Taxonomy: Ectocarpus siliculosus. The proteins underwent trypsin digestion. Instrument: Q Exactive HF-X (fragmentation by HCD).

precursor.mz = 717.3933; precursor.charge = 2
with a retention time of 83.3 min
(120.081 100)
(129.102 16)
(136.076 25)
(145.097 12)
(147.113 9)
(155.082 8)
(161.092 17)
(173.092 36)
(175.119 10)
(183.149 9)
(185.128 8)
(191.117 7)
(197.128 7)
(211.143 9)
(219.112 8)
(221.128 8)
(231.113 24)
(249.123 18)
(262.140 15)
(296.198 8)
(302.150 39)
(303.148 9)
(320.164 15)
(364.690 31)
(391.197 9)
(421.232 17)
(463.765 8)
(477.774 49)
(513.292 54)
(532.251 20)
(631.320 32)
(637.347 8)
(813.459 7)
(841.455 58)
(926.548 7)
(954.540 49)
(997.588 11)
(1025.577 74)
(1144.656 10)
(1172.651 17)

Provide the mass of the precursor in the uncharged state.
Neutral mass: 1432.772 Da; formula: (m/z − 1.00728) × 2.

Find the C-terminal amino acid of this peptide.
A = alanine.

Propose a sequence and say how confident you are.
YRPDVPILAFTAA, probability 0.99

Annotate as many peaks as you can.
* 161.09 = y2
* 262.14 = y3
* 532.25 = b4
* 631.32 = b5
* 364.69 = b6++
* 841.46 = b7
* 421.23 = b7++
* 954.54 = b8
* 477.77 = b8++
* 1025.58 = b9
* 513.29 = b9++
* 1172.65 = b10
* 637.35 = b11++
* 391.20 = y4-H2O
* 303.15 = b2-NH3
* 813.46 = a7
* 926.55 = a8
* 997.59 = a9
* 1144.66 = a10
* 145.10 = TA-CO internal
* 155.08 = TA-H2O internal
* 173.09 = TA internal
* 183.15 = PI-CO internal
* 185.13 = LA internal
* 191.12 = AF-CO internal
* 197.13 = VP internal
* 211.14 = PI internal
* 219.11 = AF internal
* 221.13 = FT-CO internal
* 231.11 = FT-H2O internal
* 249.12 = FT internal
* 120.08 = imm. F
* 136.08 = imm. Y

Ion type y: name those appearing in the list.
y2 and y3.

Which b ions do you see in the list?
b4, b5, b6, b7, b8, b9, b10 and b11.

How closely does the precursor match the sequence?
Calc. m/z 717.3930, error +0.4 ppm.

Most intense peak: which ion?
For m/z 120.081, the assignment is imm. F: the immonium ion of phenylalanine.